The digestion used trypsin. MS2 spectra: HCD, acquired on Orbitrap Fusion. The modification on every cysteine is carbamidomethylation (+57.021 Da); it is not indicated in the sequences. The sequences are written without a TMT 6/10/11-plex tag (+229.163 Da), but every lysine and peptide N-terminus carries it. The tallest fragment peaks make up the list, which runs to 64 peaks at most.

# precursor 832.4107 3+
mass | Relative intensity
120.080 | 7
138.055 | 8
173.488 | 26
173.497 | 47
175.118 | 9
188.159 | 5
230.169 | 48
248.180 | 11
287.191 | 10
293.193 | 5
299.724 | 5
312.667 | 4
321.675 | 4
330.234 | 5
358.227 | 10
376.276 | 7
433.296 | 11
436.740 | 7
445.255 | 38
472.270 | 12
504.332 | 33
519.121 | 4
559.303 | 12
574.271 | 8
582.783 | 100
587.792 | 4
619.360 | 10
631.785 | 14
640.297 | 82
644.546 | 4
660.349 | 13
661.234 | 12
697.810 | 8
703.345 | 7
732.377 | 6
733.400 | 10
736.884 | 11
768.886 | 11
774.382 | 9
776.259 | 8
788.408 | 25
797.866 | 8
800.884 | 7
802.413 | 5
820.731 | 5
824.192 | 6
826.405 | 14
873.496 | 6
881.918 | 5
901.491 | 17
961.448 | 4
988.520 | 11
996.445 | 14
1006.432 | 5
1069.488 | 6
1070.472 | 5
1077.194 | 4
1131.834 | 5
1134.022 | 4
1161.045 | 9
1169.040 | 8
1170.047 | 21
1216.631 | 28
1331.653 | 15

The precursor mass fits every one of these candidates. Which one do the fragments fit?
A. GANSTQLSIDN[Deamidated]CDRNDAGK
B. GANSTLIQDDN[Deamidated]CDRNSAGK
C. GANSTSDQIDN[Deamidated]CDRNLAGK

Answer: A

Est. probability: 0.99
Assignments: 230.17 (tag ion); 287.19 (b1); 330.23 (a2); 358.23 (b2); 376.28 (y1); 433.30 (y2); 436.74 (y6-NH3++); 445.26 (y6++); 472.27 (b3); 504.33 (y3); 559.30 (b4); 574.27 (y8-NH3++); 582.78 (y8++); 619.36 (y4); 631.79 (y9-NH3++); 640.30 (y9++); 660.35 (b5); 697.81 (y10++); 733.40 (y5); 788.41 (b6); 797.87 (y12++); 826.41 (precursor-H2O+++); 873.50 (a7); 881.92 (b14++); 901.49 (b7); 988.52 (b8); 996.45 (b16++); 1216.63 (b10); 1331.65 (b11)